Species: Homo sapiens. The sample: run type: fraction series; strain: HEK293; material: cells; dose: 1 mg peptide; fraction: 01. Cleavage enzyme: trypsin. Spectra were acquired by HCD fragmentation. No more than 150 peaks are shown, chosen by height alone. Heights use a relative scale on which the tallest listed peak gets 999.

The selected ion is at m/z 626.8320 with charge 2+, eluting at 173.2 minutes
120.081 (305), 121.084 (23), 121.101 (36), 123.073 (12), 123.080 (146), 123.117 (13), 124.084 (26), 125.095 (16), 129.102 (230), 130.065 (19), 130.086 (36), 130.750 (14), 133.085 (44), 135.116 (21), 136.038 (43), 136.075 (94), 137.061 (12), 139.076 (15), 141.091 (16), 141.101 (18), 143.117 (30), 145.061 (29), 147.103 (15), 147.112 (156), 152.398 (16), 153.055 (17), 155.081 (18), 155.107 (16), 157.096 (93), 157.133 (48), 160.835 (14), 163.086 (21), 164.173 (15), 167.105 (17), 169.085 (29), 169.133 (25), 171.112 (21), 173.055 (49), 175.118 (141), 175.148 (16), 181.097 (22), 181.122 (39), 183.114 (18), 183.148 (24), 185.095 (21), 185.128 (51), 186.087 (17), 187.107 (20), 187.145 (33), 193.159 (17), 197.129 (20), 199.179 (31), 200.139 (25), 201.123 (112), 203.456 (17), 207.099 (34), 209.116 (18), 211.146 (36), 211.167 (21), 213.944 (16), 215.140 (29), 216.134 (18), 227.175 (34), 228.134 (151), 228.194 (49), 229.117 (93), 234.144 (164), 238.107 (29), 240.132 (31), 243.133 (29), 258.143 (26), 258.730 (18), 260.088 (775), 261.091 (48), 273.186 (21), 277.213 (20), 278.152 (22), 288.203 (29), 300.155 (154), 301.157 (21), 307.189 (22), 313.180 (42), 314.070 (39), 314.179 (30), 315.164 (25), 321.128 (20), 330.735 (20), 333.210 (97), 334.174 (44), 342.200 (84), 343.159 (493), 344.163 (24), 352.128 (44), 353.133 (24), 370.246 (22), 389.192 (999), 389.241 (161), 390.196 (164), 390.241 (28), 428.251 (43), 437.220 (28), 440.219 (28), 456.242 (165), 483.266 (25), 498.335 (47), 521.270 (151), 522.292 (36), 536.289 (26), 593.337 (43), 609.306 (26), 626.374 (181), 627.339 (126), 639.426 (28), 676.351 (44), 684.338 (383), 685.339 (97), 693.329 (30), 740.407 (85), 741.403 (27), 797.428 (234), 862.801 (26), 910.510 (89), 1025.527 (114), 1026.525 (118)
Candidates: {"[Carbamyl]-ALDLLYGMVSK": "99%"}
Calculated mass: 1251.6533 Da; Mass error: -3.1 ppm; Backbone bonds with an ion: 8 of 10; Taxon: Homo sapiens; Neutral mass: 1251.649 Da; Order not shown by the fragments: A1-L2, G7-M8
Peaks accounted for:
- 147.112: y1+
- 234.144: y2+
- 333.210: y3+
- 521.270: y5+
- 684.338: y6+
- 797.428: y7+
- 910.510: y8+
- 1025.527: y9+
- 228.134: b2+
- 343.159: b3+
- 456.242: b4+
- 129.102: y1-H2O+
- 130.086: y1-NH3+
- 216.134: y2-H2O+
- 200.139: a2+
- 315.164: a3+
- 428.251: a4+
- 334.174: int LYG
- 342.200: int LDL
- 352.128: int YGM
- 136.075: Y immonium
- 344.163: b3+ isotope
- 685.339: y6+ isotope
- 1026.525: y9+ isotope